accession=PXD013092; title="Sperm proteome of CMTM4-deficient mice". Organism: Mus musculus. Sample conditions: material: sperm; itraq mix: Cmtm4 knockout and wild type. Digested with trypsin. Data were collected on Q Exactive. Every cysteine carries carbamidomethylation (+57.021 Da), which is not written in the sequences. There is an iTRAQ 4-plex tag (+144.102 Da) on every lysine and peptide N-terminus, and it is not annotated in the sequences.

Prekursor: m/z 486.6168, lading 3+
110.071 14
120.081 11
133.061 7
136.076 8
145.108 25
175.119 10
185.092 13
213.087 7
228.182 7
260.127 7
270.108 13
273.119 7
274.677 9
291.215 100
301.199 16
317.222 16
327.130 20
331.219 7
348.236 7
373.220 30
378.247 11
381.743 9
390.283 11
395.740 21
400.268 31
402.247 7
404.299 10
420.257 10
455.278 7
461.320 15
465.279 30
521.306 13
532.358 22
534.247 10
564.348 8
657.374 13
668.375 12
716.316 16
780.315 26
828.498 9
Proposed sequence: MKLEFTEK (prob. 99%)
Modified residues: only the fixed ones; Theoretical neutral mass: 1456.8325 Da; Precursor error: -2.7 ppm; Matched intensity: 34%; Bond coverage: 6 of 7; Neutral mass: 1456.829 Da; Stretches of unproven order: M1-K2
Peak annotations: y1 +K = 291.215, y2 +E = 420.257, y3 +T = 521.306, y4 +F = 668.375, b2^2 +MK = 274.677, b3^2 +L = 331.219, b4^2 +E = 395.740, y2-H2O = 402.247, Imm-F = 120.081, whole tag = 145.108